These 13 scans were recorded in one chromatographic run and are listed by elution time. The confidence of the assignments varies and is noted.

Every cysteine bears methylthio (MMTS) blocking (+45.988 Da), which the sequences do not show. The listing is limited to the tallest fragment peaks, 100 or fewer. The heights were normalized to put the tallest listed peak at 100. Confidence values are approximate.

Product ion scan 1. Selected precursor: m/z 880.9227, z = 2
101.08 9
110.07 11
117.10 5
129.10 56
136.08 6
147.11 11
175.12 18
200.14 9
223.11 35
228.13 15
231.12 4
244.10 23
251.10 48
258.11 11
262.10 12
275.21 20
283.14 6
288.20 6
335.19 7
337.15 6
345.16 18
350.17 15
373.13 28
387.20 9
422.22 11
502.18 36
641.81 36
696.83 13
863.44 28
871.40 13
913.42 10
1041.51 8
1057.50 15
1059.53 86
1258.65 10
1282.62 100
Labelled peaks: 175.12 [y1] | 387.20 [y3] | 1057.50 [y10] | 1282.62 [y12] | 641.81 [y12^2] | 251.10 [b2] | 350.17 [b3] | 696.83 [y13-H2O^2] | 223.11 [a2] | 200.14 [internal VQ-CO] | 228.13 [internal VQ] | 136.08 [Imm-Y]
Candidate: SYVQPQAQQQGASPDR at M+1
Certainty: probable
Chemical formula: C73H114N24O27
Matched intensity: 42%
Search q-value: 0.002

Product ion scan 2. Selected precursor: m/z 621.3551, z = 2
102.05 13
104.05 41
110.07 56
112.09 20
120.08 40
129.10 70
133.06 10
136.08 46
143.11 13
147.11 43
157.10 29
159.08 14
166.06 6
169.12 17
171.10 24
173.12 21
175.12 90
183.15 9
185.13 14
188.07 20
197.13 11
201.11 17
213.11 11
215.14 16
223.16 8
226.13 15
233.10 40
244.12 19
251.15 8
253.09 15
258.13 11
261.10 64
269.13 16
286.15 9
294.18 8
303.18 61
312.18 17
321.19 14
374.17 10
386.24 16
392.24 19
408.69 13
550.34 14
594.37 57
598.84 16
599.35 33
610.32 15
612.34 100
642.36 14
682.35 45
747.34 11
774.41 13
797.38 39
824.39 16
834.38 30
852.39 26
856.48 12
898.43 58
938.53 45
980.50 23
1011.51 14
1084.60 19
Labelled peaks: 175.12 [y1] | 303.18 [y2] | 642.36 [y5] | 856.48 [y7] | 1084.60 [y9] | 599.35 [b5] | 938.53 [b8] | 286.15 [y2-NH3] | 612.34 [p-NH3^2] | 112.09 [Imm-R-NH3]
Candidate: RVEITPLEQR at M+1
Certainty: confident
Chemical formula: C53H93N17O17
Matched intensity: 25%
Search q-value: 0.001

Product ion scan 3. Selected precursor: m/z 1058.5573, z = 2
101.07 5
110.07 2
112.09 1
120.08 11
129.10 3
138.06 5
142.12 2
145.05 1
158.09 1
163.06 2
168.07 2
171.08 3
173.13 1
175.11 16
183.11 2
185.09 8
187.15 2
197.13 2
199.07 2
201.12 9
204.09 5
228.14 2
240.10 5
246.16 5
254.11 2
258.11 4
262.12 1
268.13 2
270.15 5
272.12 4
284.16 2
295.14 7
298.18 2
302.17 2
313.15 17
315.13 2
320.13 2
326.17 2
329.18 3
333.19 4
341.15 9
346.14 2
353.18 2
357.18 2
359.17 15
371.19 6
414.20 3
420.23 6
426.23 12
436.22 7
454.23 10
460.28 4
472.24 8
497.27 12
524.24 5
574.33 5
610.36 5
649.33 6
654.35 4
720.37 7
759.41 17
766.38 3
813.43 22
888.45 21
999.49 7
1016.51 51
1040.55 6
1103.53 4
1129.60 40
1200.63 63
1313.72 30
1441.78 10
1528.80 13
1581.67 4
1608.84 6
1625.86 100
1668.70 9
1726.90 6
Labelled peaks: 246.16 [y2] | 460.28 [y4] | 574.33 [y5] | 759.41 [y7] | 888.45 [y8] | 1016.51 [y9] | 1129.60 [y10] | 1200.63 [y11] | 1313.72 [y12] | 1441.78 [y13] | 1528.80 [y14] | 1625.86 [y15] | 813.43 [y15^2] | 1726.90 [y16] | 201.12 [b2] | 158.09 [y1-NH3] | 999.49 [y9-NH3] | 1608.84 [y15-NH3] | 183.11 [b2-H2O] | 270.15 [b3-H2O] | 371.19 [b4-H2O] | 472.24 [b5-H2O] | 173.13 [a2] | 185.09 [internal PS] | 240.10 [internal QE-H2O] | 258.11 [internal QE] | 315.13 [internal ENA] | 329.18 [internal SQL] | 414.20 [internal TPSQ] | 426.23 [internal PSQL] | 497.27 [internal PSQLA] | 610.36 [internal PSQLAI] | 101.07 [Imm-Q] | 112.09 [Imm-R-NH3]
Candidate: ISSTTPSQLAIQENANTLAR at M+1
Certainty: confident
Chemical formula: C88H151N27O33
Matched intensity: 70%
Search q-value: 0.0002

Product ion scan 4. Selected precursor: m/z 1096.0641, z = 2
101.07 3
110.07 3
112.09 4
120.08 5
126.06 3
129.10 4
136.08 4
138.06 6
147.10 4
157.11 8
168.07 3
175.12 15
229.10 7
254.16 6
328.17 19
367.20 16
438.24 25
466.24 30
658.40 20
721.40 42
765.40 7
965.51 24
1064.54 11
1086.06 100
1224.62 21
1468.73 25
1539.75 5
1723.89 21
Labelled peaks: 175.12 [y1] | 721.40 [y6] | 1224.62 [y11] | 1723.89 [y16] | 254.16 [b2] | 466.24 [b4] | 965.51 [b9] | 1468.73 [b14] | 157.11 [y1-H2O] | 1086.06 [p-H2O^2] | 101.07 [Imm-Q] | 112.09 [Imm-R-NH3] | 136.08 [Imm-Y]
Candidate: RPPDAILSDVTTSDQAALYR at M+2
Certainty: probable
Chemical formula: C94H153N27O33
Matched intensity: 69%
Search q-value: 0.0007

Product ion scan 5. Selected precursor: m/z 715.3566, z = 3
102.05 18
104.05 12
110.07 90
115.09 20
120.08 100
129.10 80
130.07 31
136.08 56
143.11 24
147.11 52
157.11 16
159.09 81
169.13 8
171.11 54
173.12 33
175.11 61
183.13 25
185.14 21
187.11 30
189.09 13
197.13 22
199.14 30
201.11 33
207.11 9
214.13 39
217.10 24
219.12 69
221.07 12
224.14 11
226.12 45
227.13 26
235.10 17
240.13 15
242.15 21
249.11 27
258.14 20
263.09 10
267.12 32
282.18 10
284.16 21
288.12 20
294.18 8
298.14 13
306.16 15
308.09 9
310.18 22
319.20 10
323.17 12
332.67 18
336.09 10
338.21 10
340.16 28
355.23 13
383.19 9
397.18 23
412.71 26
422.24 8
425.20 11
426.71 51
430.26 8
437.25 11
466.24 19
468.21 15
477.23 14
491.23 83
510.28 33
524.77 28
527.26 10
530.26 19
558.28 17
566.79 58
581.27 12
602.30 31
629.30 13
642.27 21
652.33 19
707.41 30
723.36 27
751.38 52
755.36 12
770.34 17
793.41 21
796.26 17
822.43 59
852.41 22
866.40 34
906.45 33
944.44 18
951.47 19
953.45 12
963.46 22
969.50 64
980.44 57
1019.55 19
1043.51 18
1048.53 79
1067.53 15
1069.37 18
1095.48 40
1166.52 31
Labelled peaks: 147.11 [y1] | 294.18 [y2] | 822.43 [y7] | 951.47 [y8] | 1048.53 [y9] | 524.77 [y9^2] | 189.09 [b2] | 852.41 [b7] | 426.71 [b7^2] | 491.23 [b8^2] | 288.12 [internal EAS] | 298.14 [internal PEA] | 527.26 [internal HEFL] | 642.27 [internal PEASQE] | 102.05 [Imm-E] | 110.07 [Imm-H] | 120.08 [Imm-F]
Candidate: TSHEFLHEIPEASQEIFK at M+2
Certainty: likely

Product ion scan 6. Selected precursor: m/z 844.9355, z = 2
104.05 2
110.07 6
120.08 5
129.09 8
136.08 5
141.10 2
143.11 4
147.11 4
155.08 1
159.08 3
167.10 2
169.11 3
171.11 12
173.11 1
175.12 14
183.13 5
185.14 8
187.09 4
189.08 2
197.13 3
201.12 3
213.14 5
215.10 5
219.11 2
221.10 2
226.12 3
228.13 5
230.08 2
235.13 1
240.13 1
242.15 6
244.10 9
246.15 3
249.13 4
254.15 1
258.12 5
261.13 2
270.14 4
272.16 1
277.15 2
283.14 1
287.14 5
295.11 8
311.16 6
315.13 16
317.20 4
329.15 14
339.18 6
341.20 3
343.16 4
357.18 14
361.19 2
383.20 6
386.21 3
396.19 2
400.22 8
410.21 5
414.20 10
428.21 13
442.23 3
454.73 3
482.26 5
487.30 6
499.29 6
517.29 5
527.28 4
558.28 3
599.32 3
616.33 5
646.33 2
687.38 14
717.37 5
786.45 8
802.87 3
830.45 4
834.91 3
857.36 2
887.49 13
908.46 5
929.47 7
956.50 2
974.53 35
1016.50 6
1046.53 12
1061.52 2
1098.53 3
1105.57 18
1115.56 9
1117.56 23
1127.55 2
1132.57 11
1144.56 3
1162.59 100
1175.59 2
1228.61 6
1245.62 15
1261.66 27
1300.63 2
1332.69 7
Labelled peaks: 175.12 [y1] | 361.19 [y2] | 517.29 [y4] | 646.33 [y5] | 717.37 [y6] | 830.45 [y7] | 1046.53 [y9] | 1117.56 [y10] | 1245.62 [y11] | 215.10 [b2] | 442.23 [b4] | 1228.61 [y11-NH3] | 834.91 [p-H2O^2]
Candidate: VDNIQASELAEGVWR at M+2
Certainty: probable
Chemical formula: C73H115N21O25
Matched intensity: 14%
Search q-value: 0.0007

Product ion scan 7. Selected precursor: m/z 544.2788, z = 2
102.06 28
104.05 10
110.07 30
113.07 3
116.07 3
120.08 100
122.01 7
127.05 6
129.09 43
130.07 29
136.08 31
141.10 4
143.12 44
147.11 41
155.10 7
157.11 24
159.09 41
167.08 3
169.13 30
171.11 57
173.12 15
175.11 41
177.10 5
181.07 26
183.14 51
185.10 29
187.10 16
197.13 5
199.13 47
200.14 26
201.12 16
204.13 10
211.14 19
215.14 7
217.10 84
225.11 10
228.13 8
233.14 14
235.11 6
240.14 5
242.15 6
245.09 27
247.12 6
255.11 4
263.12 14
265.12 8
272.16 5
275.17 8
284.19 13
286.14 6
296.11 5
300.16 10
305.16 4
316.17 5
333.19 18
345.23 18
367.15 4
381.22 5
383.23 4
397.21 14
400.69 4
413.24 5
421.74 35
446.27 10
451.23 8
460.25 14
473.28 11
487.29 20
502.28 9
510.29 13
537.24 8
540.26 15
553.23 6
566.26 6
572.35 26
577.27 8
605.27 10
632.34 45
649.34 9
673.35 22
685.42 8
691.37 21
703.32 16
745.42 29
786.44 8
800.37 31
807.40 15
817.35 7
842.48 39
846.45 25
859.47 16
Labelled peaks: 333.19 [y2] | 446.27 [y3] | 632.34 [y5] | 745.42 [y6] | 842.48 [y7] | 421.74 [y7^2] | 316.17 [y2-NH3] | 102.06 [Imm-E]
Candidate: DEPLGELWK at M+1
Certainty: likely

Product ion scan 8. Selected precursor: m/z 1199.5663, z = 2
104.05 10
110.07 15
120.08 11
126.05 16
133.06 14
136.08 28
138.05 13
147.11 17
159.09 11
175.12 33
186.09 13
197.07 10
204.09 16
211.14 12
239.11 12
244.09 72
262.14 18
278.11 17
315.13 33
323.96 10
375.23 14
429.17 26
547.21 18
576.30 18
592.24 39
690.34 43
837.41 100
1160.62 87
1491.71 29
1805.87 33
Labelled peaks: 147.11 [y1] | 262.14 [y2] | 375.23 [y3] | 576.30 [y5] | 690.34 [y6] | 837.41 [y7] | 1160.62 [y10] | 1491.71 [y13] | 1805.87 [y16] | 244.09 [b2] | 315.13 [b3] | 429.17 [b4] | 592.24 [b5] | 186.09 [internal AN] | 211.14 [internal PL] | 278.11 [internal NY] | 120.08 [Imm-F] | 136.08 [Imm-Y]
Candidate: DQANYSINTDDPLIFNSNIDK at M+1
Certainty: confident
Chemical formula: C103H157N27O39
Matched intensity: 77%
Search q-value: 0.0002

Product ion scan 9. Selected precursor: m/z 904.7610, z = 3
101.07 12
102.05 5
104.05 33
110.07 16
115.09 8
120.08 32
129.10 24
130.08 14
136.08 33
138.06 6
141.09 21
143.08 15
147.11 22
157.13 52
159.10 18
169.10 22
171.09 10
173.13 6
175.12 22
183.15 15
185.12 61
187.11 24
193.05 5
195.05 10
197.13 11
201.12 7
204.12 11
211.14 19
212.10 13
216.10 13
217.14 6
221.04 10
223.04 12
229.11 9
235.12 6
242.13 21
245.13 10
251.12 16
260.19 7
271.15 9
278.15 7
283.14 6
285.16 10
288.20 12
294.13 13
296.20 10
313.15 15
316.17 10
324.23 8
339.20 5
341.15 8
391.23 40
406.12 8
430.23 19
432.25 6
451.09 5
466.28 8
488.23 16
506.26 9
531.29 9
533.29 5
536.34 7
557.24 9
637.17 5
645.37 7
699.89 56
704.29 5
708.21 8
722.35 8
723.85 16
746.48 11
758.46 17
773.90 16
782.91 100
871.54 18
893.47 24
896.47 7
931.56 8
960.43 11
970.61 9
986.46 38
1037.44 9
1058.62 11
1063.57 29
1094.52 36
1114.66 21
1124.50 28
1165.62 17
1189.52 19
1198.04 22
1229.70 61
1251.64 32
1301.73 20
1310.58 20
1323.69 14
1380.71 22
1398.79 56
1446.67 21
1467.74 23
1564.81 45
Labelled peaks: 147.11 [y1] | 391.23 [y3] | 506.26 [y4] | 722.35 [y6] | 1094.52 [y9] | 1310.58 [y11] | 1124.50 [y19^2] | 1198.04 [y20^2] | 316.17 [b3] | 1189.52 [y20-NH3^2] | 986.46 [b17-NH3^2] | 101.07 [Imm-Q] | 104.05 [Imm-M] | 110.07 [Imm-H] | 120.08 [Imm-F]
Candidate: ALMFTNNTQELHTDPFQSEDPFK at M+2
Certainty: likely

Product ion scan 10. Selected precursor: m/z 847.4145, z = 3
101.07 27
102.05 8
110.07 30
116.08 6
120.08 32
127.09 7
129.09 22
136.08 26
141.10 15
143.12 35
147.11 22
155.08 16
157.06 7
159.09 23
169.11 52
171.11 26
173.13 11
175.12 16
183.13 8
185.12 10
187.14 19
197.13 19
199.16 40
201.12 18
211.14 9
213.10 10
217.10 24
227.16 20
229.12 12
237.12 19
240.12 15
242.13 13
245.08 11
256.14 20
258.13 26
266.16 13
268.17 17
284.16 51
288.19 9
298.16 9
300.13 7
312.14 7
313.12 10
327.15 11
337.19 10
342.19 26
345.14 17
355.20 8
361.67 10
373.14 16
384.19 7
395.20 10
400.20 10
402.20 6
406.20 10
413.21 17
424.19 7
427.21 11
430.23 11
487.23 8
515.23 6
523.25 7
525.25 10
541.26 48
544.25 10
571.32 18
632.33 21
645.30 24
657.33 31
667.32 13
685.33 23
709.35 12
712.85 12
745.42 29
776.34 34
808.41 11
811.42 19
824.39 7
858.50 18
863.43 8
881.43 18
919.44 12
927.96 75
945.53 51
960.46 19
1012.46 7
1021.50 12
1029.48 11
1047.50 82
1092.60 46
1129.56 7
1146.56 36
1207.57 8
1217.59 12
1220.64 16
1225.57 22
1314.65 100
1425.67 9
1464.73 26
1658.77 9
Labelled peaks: 413.21 [y3] | 544.25 [y4] | 645.30 [y5] | 776.34 [y6] | 424.19 [y7^2] | 960.46 [y8] | 1047.50 [y9] | 1146.56 [y10] | 1217.59 [y11] | 1314.65 [y12] | 1658.77 [y15] | 927.96 [y17^2] | 171.11 [b2] | 402.20 [b5] | 685.33 [b7] | 1225.57 [b12] | 266.16 [y2-H2O] | 395.20 [y3-H2O] | 1029.48 [y9-H2O] | 1425.67 [y13-NH3] | 712.85 [y13-H2O^2] | 919.44 [y17-NH3^2] | 384.19 [b5-H2O] | 667.32 [b7-H2O] | 863.43 [b9-H2O] | 1207.57 [b12-H2O] | 143.12 [a2] | 657.33 [a7] | 268.17 [internal PAV] | 345.14 [internal SEQ] | 355.20 [internal PAVS] | 541.26 [internal PVSEQ] | 101.07 [Imm-Q] | 110.07 [Imm-H] | 159.09 [Imm-W]
Candidate: GLSSGPWPVSEQPAVSLAMTMEHK at M+1
Certainty: confident
Chemical formula: C111H175N29O35S2
Matched intensity: 43%
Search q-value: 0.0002

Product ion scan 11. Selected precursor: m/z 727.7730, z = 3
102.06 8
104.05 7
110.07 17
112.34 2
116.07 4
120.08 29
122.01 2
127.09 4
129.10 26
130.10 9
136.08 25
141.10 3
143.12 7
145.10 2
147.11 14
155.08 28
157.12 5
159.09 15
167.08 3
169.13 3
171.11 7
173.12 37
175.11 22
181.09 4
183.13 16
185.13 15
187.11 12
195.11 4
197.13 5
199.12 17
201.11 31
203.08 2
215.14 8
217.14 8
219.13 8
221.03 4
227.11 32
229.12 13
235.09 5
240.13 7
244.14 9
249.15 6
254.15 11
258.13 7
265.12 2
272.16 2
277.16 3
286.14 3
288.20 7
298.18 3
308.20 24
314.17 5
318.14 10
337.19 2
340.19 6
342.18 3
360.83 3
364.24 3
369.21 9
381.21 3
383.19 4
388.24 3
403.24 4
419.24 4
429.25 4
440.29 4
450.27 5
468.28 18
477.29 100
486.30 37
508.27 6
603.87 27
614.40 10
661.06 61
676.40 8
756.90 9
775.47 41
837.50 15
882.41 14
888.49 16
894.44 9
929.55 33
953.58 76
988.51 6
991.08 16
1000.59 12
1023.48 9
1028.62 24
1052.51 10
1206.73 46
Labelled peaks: 486.30 [y4] | 614.40 [y5] | 364.24 [y6^2] | 953.58 [y8] | 477.29 [y8^2] | 1206.73 [y11] | 603.87 [y11^2] | 837.50 [y16^2] | 661.06 [y19^3] | 298.18 [b3] | 468.28 [y8-H2O^2] | 254.15 [internal GVP] | 272.16 [internal TLG] | 308.20 [internal LPP] | 340.19 [internal PEL] | 369.21 [internal PTLG] | 383.19 [internal GVPE] | 440.29 [internal KPLT] | 102.06 [Imm-E]
Candidate: SLPPLPTLGVPGVPELKPLTR
Certainty: probable
Chemical formula: C102H173N25O27
Matched intensity: 38%
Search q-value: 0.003

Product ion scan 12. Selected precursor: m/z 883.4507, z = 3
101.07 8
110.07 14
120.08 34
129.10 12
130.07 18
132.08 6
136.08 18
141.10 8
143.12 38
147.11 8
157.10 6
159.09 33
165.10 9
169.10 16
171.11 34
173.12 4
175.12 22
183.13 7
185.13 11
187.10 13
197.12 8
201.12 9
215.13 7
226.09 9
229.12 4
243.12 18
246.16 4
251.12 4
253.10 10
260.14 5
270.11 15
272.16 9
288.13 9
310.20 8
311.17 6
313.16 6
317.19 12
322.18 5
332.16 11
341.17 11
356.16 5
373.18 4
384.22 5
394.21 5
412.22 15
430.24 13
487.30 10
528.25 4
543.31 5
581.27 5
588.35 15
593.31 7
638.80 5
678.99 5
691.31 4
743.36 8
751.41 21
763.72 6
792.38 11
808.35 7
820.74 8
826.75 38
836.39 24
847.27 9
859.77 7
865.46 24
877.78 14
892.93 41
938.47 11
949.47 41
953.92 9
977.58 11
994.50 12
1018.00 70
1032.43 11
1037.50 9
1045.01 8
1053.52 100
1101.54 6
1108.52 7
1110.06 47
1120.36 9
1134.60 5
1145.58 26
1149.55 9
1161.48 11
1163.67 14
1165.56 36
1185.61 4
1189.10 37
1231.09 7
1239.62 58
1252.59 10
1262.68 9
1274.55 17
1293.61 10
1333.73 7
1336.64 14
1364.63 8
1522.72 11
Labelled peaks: 175.12 [y1] | 246.16 [y2] | 317.19 [y3] | 487.30 [y5] | 588.35 [y6] | 865.46 [y8] | 994.50 [y9] | 1165.56 [y11] | 1293.61 [y12] | 836.39 [y16^2] | 892.93 [y17^2] | 1018.00 [y19^2] | 1053.52 [y20^2] | 1145.58 [y22^2] | 1189.10 [y23^2] | 1239.62 [y24^2] | 826.75 [y24^3] | 859.77 [y25^3] | 272.16 [b3] | 543.31 [b6] | 751.41 [b8] | 977.58 [b10] | 1185.61 [b12] | 593.31 [b12^2] | 949.47 [b19^2] | 638.80 [y12-NH3^2] | 1045.01 [y20-NH3^2] | 412.22 [b5-H2O] | 143.12 [a2] | 877.78 [p-NH3^3] | 185.13 [internal AI] | 201.12 [internal VT] | 322.18 [internal IAH] | 101.07 [Imm-Q] | 110.07 [Imm-H] | 136.08 [Imm-Y]
Candidate: AVTSAIAHLLGEVAQGNENYTGIAAR with a sodium ion in place of a proton (+21.982 Da); the site is not settled
Certainty: probable

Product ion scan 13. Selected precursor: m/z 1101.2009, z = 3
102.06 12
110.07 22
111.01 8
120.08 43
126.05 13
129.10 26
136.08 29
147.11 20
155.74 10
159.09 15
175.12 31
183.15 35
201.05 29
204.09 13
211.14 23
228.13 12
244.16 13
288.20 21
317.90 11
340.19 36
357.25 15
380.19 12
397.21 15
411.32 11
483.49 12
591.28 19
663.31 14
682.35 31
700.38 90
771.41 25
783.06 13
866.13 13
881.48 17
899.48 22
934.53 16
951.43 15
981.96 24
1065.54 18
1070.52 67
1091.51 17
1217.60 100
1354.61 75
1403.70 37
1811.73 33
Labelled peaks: 175.12 [y1] | 288.20 [y2] | 700.38 [y5] | 771.41 [y6] | 899.48 [y8] | 1070.52 [y10] | 1217.60 [y11] | 1403.70 [y13] | 682.35 [b6] | 1354.61 [b12] | 183.15 [internal PL-CO] | 211.14 [internal PL] | 340.19 [internal EPL] | 397.21 [internal PADL] | 102.06 [Imm-E] | 120.08 [Imm-F] | 159.09 [Imm-W]
Candidate: LREPADLGDEEEPLEGFSVFGNGAAPWELR at M+1
Certainty: probable
Chemical formula: C147H218N38O49
Matched intensity: 60%
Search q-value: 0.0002

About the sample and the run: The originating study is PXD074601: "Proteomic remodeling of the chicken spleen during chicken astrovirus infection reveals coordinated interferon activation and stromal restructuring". The origin of the sample is Gallus gallus. Enzymatic digestion was performed using trypsin. MS instrument: Q Exactive.